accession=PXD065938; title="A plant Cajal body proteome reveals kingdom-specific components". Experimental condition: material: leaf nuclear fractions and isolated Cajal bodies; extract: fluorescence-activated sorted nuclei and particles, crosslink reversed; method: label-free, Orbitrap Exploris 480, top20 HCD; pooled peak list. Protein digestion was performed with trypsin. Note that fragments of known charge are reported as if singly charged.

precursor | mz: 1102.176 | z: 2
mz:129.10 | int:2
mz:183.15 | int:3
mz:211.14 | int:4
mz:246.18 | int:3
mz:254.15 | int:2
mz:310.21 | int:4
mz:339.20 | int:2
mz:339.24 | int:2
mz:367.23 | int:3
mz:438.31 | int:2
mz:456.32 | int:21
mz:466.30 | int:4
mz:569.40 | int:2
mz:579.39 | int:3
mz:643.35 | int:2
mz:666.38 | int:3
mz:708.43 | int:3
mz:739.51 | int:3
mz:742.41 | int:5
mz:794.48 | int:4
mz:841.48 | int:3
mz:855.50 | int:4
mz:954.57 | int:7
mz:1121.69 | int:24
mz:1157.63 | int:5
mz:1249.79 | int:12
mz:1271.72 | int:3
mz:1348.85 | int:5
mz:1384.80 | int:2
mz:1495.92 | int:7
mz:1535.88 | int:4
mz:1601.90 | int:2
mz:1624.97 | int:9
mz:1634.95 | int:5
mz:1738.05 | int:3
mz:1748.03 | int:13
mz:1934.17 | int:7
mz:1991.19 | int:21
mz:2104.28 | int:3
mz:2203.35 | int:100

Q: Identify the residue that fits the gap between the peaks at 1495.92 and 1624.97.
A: The distance between the peaks is 129.05, which fits the residue mass of glutamate (E), 129.04.

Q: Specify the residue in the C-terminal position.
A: Lysine, symbol K.

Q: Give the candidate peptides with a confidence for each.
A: VIGPVIEFVKPGIDVALPLVK (confidence 0.99)

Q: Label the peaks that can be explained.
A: precursor (2203.35), y11 (1121.69), y19 (1991.19), y4 (456.32), b17 (1748.03), y12 (1249.79), y15 (1624.97), y14 (1495.92), b9 (954.57), y18 (1934.17), y13 (1348.85), b16 (1634.95), b8 (855.50), b5 (466.30), int. PVI (310.21), int. LP (211.14), b7 (708.43), int. LP-CO (183.15), b6 (579.39), y20 (2104.28), b4 (367.23), y2 (246.18), y16 (1738.05), y7 (739.51), y4-H2O (438.31), int. GPV (254.15), y5 (569.40), a4 (339.24), y1-H2O (129.10)

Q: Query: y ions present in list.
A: y2, y4, y5, y7, y11, y12, y13, y14, y15, y16, y18, y19 and y20.

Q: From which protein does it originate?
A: Calcium sensing receptor, chloroplastic (LOC107781793, A0A1S3Z100, Nicotiana tabacum), residues 100 to 120; the same sequence is also encoded elsewhere (other genes: 1).

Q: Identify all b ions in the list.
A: b4, b5, b6, b7, b8, b9, b16 and b17.